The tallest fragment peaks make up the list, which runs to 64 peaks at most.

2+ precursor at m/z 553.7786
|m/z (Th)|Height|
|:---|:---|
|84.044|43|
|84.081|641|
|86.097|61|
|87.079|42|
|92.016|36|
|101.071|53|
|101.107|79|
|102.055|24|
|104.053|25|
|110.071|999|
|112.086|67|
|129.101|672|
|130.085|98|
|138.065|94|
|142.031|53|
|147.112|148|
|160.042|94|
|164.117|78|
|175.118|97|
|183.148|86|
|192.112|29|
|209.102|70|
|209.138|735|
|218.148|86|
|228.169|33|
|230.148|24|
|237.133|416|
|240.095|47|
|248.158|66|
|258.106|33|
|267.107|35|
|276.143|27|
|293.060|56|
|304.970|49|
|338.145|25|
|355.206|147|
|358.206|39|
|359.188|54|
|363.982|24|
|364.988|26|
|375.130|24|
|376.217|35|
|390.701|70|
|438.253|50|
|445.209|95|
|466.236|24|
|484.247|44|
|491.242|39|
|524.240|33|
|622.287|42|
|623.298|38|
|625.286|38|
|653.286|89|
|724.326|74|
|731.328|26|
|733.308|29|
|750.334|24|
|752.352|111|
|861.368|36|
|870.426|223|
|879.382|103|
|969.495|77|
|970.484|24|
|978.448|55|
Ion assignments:
147.112: y1 +K
218.148: y2 +A
355.206: y3 +H
484.247: y4 +E
870.426: y8
969.495: y9 +V
237.133: b2 +HV
524.240: b5 +SEA
752.352: b7 +VE
445.209: b8^2 +H
129.101: y1-H2O
130.085: y1-NH3
466.236: y4-H2O
209.138: a2
209.102: internal-HA
267.107: internal-EH
338.145: internal-EHA
84.044: immonium E-H2O
84.081: immonium K-NH3
101.107: immonium K
102.055: immonium E
110.071: immonium H
Match: HVSEAVEHAK [high, 99%]
Elemental formula: C47H75N15O16
Calculated monoisotopic mass: 1105.5516 Da
Error: -8.1 ppm
Explained intensity: 70%
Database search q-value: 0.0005
Taxon: Nitrospira moscoviensis
Observed mass: 1105.543 Da
Residues whose order the peaks leave open: S3-A5

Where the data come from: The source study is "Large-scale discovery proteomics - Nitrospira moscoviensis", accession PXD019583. The origin of the sample is Nitrospira moscoviensis. Sample conditions: run type: fraction series; strain: M-1; genome: NZ_CP011801.1; material: cells; medium: NOB mineral salts medium with nitrite; setting: membrane bioreactor, steady state; extract: soluble protein fraction, high pH reversed-phase fractionated; fraction: high pH fraction 1. Proteolysis: trypsin. Instrument for these spectra: Q Exactive.